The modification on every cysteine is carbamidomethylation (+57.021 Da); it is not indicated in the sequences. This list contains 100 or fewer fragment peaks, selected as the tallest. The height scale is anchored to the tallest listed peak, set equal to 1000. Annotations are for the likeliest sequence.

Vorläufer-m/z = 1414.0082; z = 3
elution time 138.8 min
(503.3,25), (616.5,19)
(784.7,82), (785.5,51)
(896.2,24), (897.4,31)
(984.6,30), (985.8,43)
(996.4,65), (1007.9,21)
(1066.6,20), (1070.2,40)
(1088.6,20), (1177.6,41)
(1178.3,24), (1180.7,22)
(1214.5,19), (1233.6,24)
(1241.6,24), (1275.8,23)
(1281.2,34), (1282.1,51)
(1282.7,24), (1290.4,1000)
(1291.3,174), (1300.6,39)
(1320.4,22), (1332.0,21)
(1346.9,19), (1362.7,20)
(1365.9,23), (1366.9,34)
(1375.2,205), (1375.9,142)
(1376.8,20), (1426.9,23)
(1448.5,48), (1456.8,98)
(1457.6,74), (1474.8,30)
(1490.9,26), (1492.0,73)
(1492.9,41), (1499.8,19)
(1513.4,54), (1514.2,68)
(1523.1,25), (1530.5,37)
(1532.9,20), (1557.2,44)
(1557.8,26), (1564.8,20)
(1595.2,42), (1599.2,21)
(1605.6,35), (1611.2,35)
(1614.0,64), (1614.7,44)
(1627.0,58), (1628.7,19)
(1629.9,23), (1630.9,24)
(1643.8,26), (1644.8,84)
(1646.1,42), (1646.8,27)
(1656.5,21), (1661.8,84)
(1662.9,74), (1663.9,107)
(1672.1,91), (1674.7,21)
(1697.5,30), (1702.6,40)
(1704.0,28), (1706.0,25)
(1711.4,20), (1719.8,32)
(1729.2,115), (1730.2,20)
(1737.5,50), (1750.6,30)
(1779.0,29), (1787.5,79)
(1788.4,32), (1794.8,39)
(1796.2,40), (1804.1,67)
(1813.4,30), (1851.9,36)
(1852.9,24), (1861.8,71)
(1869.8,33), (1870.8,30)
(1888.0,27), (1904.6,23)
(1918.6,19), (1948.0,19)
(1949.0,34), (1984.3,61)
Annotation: 616.5 [y5], 784.7 [y7], 785.5 [y7 13C], 984.6 [y9], 1070.2 [y19++], 1275.8 [y11], 1290.4 [y24++], 1375.2 [b26++ or y26++], 1456.8 [y27++], 1492.0 [y13], 1492.9 [y13 13C], 1513.4 [y28++], 1557.2 [y29++], 1614.0 [y30++], 1644.8 [b15-NH3], 1646.1 [y15-H2O], 1661.8 [b15], 1662.9 [b15 13C], 1663.9 [y15], 1729.2 [b32++], 1787.5 [y33++]
Possible sequences:
#1 TSDSEFTMDNSLYGLPQGSAFSLKGDN[+0.9840]TYQSLPAILDQK - 75%
#2 another sequence or form - 25%

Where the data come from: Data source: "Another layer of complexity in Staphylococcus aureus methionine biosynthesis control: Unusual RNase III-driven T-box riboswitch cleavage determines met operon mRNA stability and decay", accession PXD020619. organism=Staphylococcus aureus subsp. aureus str. Newman. The sample: strain: Newman; material: cells; medium: chemically defined medium without methionine; treatment: methionine addition after methionine deprivation; dose: 10 mM methionine; time: 240 min after methionine addition; method: Orbitrap Elite, label-free. Proteins were digested with trypsin. Fragmentation was carried out by CID. Expect fragment mass errors of up to 0.5 m/z.